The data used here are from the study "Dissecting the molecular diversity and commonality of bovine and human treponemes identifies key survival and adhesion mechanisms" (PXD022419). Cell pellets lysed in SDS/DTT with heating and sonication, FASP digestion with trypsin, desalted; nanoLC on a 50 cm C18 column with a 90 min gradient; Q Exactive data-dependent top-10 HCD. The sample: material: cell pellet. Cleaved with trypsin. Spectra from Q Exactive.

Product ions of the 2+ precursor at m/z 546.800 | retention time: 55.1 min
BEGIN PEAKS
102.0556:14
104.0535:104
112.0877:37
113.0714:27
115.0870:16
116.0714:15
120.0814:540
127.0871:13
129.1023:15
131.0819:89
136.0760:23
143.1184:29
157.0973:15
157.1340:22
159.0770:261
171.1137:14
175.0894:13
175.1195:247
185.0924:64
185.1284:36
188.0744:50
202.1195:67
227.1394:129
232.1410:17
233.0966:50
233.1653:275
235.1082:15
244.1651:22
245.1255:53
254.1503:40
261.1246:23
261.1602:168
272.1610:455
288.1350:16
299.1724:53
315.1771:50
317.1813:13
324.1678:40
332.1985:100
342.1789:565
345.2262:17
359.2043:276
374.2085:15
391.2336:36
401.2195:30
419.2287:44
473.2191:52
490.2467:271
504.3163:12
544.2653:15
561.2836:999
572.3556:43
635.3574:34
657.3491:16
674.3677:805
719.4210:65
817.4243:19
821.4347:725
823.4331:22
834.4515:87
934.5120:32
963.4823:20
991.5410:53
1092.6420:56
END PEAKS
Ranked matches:
* TGLFIAMPSR (99%)
Mods: none | Formula: C49H81N13O13S | Matched intensity: 86% | Bonds covered: 8 of 9 | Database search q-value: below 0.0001 | Protein match: Putative septation protein SpoVG (spoVG, A0A0B7GSD7) | Position in protein: 41-50 | Observed mass: 1091.585 Da
Annotation:
* 175.1195 = y(1)
* 359.2043 = y(3)
* 490.2467 = y(4)
* 561.2836 = y(5)
* 674.3677 = y(6)
* 821.4347 = y(7)
* 934.5120 = y(8)
* 991.5410 = y(9)
* 159.0770 = b(2)
* 272.1610 = b(3)
* 419.2287 = b(4)
* 245.1255 = y(2)-NH3
* 342.1789 = y(3)-NH3
* 473.2191 = y(4)-NH3
* 254.1503 = b(3)-H2O
* 401.2195 = b(4)-H2O
* 131.0819 = a(2)
* 244.1651 = a(3)
* 391.2336 = a(4)
* 143.1184 = internal GL-CO
* 157.0973 = internal PS-CO
* 157.1340 = internal IA-CO
* 171.1137 = internal GL
* 185.0924 = internal PS
* 185.1284 = internal IA
* 233.1653 = internal LF-CO
* 261.1602 = internal LF
* 332.1985 = internal FIA
* 104.0535 = Imm-M
* 112.0877 = Imm-R-NH3
* 120.0814 = Imm-F